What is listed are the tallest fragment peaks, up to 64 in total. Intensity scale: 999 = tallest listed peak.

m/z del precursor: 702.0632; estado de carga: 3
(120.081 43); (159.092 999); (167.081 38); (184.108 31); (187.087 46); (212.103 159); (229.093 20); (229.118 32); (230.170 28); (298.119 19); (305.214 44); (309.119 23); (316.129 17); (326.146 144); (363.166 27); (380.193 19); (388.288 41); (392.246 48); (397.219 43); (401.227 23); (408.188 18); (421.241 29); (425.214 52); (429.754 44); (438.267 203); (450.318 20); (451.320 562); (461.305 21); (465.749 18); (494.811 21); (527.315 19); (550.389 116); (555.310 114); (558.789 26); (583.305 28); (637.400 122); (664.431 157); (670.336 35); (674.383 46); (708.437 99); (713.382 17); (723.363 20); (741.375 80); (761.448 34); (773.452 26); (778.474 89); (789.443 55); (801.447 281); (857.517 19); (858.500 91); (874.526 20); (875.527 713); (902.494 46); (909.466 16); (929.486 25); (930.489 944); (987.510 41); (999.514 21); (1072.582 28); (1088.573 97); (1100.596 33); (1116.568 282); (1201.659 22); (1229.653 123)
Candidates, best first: {"[+304.2071]-SYFVEWIPNNVK[+304.2071]": "99%"}
Formula: C88[13C]14H152N18[15N]4O25
Share of listed intensity explained: 84%
Bond coverage: 10 of 11
Residues the ladder does not order: F3-V4
Fragment matches: y1 +K[+304.2071] 451.320; y2 +V 550.389; y3 +N 664.431; y4 +N 778.474; y5 +P 875.527; y5++ 438.267; y6++ +I 494.811; b1 +[+304.2071]-S 392.246; b2 +Y 555.310; b4 +FV 801.447; b5 +E 930.489; b6 +W 1116.568; b7 +I 1229.653; y4-NH3 761.448; y5-NH3 858.500; y5-NH3++ 429.754; a2 527.315; a3 674.383; a4 773.452; a5 902.494; a6 1088.573; a7 1201.659; internal-PN-CO 184.108; internal-PN 212.103; internal-NN 229.093; internal-VE 229.118; internal-EW-H2O 298.119; internal-EW 316.129; internal-PNN 326.146; internal-PNNV 425.214; Imm-F 120.081; Imm-W 159.092; cleaved tag 305.214

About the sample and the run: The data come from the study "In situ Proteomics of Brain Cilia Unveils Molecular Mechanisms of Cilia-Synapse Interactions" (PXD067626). Taxon: Mus musculus. Conditions of this sample: extract: streptavidin-enriched biotinylated proteins; fraction: fraction 9. The digesting enzyme was trypsin. Fragmentation method: HCD.